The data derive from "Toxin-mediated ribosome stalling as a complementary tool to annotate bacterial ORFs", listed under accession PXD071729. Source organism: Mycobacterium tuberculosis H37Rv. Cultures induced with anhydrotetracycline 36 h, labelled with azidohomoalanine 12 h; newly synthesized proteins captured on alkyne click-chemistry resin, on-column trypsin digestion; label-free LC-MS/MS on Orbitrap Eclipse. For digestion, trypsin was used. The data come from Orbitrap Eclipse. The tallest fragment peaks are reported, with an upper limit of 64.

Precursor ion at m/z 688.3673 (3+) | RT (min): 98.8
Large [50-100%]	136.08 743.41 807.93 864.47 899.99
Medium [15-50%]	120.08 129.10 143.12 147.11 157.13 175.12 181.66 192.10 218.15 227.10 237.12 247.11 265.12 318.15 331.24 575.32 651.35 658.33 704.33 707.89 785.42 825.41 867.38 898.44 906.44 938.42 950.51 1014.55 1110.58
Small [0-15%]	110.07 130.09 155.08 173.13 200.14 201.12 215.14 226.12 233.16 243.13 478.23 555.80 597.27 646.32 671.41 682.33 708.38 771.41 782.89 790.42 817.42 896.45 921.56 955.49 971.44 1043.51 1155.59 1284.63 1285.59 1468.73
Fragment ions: 147.11 (y1 +K), 218.15 (y2 +A), 331.24 (y3 +I), 1014.55 (y10), 651.35 (y12++ +MR), 707.89 (y13++ +I), 743.41 (y14++ +A), 807.93 (y15++ +E), 864.47 (y16++ +L), 899.99 (y17++ +A), 950.51 (y18++ +T), 265.12 (b2 +YT), 129.10 (y1-H2O), 130.09 (y1-NH3), 200.14 (y2-H2O), 201.12 (y2-NH3), 247.11 (b2-H2O), 318.15 (b3-H2O), 237.12 (a2), 155.08 (internal PG), 215.14 (internal LE-CO), 226.12 (internal PGA), 243.13 (internal LE), 136.08 (imm. Y)
Leading candidate: YTALEAIMRPGATELDIAK
Estimated probability: 0.99
Other candidates: none close
Elemental formula: C91H151N23O29S; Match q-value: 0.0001; Taxon: Mycobacterium tuberculosis; Measured neutral mass: 2062.080 Da